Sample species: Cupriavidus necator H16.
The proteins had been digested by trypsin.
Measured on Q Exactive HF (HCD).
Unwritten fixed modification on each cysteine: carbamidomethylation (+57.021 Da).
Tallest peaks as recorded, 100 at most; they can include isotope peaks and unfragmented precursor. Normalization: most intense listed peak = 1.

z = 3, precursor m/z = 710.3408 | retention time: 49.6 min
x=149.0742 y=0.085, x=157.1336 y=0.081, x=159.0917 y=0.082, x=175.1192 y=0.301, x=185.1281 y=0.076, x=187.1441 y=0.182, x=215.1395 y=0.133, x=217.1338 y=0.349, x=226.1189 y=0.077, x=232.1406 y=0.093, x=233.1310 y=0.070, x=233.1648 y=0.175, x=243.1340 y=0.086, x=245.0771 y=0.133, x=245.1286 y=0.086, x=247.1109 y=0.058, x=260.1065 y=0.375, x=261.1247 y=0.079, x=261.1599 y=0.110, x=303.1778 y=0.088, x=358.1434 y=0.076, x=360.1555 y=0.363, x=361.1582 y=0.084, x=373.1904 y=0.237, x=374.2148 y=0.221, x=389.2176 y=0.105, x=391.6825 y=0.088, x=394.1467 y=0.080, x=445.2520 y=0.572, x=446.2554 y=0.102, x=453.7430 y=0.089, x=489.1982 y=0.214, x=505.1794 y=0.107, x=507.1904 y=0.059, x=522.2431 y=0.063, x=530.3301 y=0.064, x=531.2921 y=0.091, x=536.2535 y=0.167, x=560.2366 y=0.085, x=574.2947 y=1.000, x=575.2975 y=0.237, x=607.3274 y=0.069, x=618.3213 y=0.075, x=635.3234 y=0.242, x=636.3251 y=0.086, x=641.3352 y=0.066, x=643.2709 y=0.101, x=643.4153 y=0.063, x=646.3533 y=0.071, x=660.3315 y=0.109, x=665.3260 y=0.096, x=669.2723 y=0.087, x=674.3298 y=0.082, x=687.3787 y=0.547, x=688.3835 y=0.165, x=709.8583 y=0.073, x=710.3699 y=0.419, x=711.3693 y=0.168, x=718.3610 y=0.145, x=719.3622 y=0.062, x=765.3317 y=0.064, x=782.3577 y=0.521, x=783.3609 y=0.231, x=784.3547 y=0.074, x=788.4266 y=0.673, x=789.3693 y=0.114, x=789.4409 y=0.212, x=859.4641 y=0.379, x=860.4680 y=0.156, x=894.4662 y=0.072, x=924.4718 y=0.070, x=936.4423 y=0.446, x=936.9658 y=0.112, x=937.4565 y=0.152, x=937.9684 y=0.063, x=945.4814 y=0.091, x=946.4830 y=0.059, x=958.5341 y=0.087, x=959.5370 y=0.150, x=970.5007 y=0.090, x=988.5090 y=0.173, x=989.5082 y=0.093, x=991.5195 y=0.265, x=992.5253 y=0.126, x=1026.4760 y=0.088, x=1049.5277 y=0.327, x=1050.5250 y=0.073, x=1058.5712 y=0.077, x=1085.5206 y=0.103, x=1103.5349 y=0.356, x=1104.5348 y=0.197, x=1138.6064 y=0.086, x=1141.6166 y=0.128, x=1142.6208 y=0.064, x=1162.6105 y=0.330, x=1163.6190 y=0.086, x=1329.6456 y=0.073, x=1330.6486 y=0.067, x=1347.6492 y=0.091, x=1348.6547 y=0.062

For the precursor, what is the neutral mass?
(m/z − 1.00728) × 3 = 2128.001 Da.

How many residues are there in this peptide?
Peptide length = 18 residues.

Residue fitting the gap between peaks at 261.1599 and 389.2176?
Measured gap 128.0577 versus residue mass 128.0586: a match to glutamine (Q).

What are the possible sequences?
* IFQM[Oxidation]VM[Oxidation]PFDEATLEAAQR: secure

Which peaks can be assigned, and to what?
574.29: y5
788.43: y7
445.25: y4
687.38: y6
782.36: b6
859.46: y8
360.16: PFD internal
1103.53: y10
217.13: PF-CO internal
175.12: y1
635.32: b5
575.30: y5 M+1
783.36: b6 M+1
374.21: y3
489.20: PFDE internal
1104.53: y10 M+1
187.14: TL-CO internal
233.16: a2
988.51: y9
536.25: b4
688.38: y6 M+1
860.47: y8 M+1
718.36: b6-CH4SO
215.14: TL internal
245.08: DE internal
261.16: b2
389.22: b3
1085.52: y10-H2O
446.26: y4 M+1
665.33: y12-H2O++
989.51: y9 M+1
1347.65: y12
970.50: y9-H2O
1026.48: b8
303.18: y2
636.33: b5 M+1
243.13: LE internal
245.13: PF internal
560.24: PFDEA internal
361.16: PFD internal M+1
674.33: y12++
394.15: M[Oxidation]VM[Oxidation] internal
1329.65: y12-H2O
607.33: a5
1330.65: y12-H2O M+1
765.33: b6-NH3
719.36: b6-CH4SO M+1
1348.65: y12 M+1
507.19: M[Oxidation]PFD internal
247.11: M[Oxidation]V internal

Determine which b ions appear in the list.
b2, b3, b4, b5, b6 and b8.